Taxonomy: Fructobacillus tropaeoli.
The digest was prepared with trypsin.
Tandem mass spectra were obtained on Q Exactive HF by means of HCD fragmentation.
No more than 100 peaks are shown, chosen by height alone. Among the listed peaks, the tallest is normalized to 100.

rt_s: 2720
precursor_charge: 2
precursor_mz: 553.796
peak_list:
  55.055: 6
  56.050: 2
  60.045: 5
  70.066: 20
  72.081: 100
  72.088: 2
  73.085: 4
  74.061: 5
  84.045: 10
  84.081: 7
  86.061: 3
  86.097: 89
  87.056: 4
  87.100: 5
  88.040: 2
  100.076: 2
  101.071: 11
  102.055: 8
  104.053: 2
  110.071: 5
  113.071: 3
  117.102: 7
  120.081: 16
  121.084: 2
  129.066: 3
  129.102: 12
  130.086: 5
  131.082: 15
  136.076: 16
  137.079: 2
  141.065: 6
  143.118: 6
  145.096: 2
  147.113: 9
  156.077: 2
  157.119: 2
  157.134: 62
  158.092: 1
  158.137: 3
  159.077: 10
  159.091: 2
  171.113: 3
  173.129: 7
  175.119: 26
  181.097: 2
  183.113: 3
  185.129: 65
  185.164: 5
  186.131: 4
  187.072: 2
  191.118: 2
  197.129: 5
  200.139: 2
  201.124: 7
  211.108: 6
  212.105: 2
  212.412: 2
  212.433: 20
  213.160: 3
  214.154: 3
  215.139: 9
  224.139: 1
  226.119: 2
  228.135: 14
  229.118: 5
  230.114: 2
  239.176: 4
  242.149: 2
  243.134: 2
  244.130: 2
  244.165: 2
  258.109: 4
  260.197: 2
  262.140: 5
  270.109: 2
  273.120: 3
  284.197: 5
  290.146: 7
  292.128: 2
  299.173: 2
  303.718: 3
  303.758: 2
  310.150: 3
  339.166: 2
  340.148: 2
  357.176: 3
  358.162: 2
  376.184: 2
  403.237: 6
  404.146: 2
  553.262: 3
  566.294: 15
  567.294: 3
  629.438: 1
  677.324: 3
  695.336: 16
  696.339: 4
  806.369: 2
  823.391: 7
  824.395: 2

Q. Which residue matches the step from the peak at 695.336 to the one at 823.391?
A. The gap amounts to 128.055; the matching residue is glutamine (Q) at residue mass 128.059.

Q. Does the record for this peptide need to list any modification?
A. No reportable modification.

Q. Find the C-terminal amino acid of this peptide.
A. Residue: arginine (R).

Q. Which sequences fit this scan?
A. ALVQEYLDR
Confidence: almost certain
Runners-up: n/a

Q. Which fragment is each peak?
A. 175.119 -> y1 +R | 290.146 -> y2 +D | 566.294 -> y4 +YL | 695.336 -> y5 +E | 823.391 -> y6 +Q | 185.129 -> b2 +AL | 284.197 -> b3 +V | 158.092 -> y1-NH3 | 273.120 -> y2-NH3 | 677.324 -> y5-H2O | 339.166 -> y5-H2O(2+) | 806.369 -> y6-NH3 | 157.134 -> a2 | 185.164 -> internal-LV-CO | 200.139 -> internal-VQ-CO | 201.124 -> internal-LD-CO | 213.160 -> internal-LV | 228.135 -> internal-VQ | 229.118 -> internal-LD | 230.114 -> internal-QE-CO | 258.109 -> internal-QE | 357.176 -> internal-VQE | 72.081 -> imm. V | 84.045 -> imm. E-H2O | 86.097 -> imm. L/I | 88.040 -> imm. D | 101.071 -> imm. Q | 102.055 -> imm. E | 136.076 -> imm. Y | 73.085 -> imm. V M+1 | 87.100 -> imm. L/I M+1 | 137.079 -> imm. Y M+1 | 158.137 -> a2 M+1 | 186.131 -> b2 M+1 | 567.294 -> y4 M+1 | 696.339 -> y5 M+1 | 824.395 -> y6 M+1